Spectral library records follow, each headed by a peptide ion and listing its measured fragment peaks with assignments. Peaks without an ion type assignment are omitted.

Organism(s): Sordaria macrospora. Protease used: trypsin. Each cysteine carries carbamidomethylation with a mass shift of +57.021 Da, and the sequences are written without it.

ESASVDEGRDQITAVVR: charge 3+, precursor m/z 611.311
131.082 47 internal-SA-CO
141.066 26 internal-SA-H2O
159.076 26 internal-SA
159.113 53 internal-SV-CO
175.119 75 y1
187.108 29 internal-SV
189.087 47 a2
199.071 79 b2-H2O
217.082 33 b2
257.162 21 y2-NH3
270.108 48 b3-H2O
357.141 85 b4-H2O
373.257 27 y3
444.293 53 y4
545.340 160 y5
622.341 276 y11++
658.429 42 y6
729.389 195 y13++
763.899 34 y14-H2O++
772.905 302 y14++
808.423 196 y15++
851.941 45 y16++
901.505 37 y8
1114.633 218 y10
1156.479 58 b11-H2O
1225.667 59 y11-H2O
1358.700 999 y12
Estimated probability: 99%

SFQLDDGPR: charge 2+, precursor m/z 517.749
84.045 80 immonium Q-NH3
86.097 37 immonium L/I
101.071 279 immonium Q
120.081 140 immonium F
175.119 41 y1
207.113 999 a2
235.107 163 b2
255.145 21 y2-NH3
272.172 31 y2
276.134 38 internal-FQ
312.164 21 y3-NH3
329.193 522 y3
363.166 71 b3
391.692 91 y7-H2O++
427.191 16 y4-NH3
444.219 177 y4
541.235 22 y5-H2O
559.246 274 y5
672.330 431 y6
782.376 63 y7-H2O
783.362 152 y7-NH3
800.390 330 y7
Estimated probability: 99%